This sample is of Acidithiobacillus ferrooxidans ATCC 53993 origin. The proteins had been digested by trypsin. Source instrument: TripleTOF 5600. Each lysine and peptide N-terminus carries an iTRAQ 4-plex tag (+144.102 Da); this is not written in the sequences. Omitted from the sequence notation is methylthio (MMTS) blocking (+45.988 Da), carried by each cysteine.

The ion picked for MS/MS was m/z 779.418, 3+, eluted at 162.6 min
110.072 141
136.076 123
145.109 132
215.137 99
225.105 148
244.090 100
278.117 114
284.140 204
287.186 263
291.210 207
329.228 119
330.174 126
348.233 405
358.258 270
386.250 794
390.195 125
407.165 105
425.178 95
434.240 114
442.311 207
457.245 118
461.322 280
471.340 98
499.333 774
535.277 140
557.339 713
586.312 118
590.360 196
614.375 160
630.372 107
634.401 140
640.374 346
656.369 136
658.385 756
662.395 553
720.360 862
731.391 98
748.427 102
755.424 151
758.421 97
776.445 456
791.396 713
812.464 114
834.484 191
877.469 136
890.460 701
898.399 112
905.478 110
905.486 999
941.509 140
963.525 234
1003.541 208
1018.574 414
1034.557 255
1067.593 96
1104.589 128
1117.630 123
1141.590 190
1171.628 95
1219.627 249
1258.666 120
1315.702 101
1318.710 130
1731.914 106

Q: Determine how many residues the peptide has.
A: Peptide length = 21 residues.

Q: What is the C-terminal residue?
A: R (arginine).

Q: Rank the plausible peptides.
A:
1. AAVLYNELVDTLVAGQTSTAR [near certain, 99%]

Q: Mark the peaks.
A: 434.240 (y4) | 535.277 (y5) | 720.360 (y7) | 791.396 (y8) | 890.460 (y9) | 1003.541 (y10) | 1104.589 (y11) | 1219.627 (y12) | 1318.710 (y13) | 287.186 (b2) | 386.250 (b3) | 499.333 (b4) | 662.395 (b5) | 776.445 (b6) | 905.486 (b7) | 1018.574 (b8) | 1117.630 (b9) | 330.174 (y3-NH3) | 758.421 (b6-H2O) | 1315.702 (b11-H2O) | 358.258 (a3) | 471.340 (a4) | 634.401 (a5) | 215.137 (int TL) | 244.090 (int NE) | 136.076 (imm(Y)) | 145.109 (whole tag)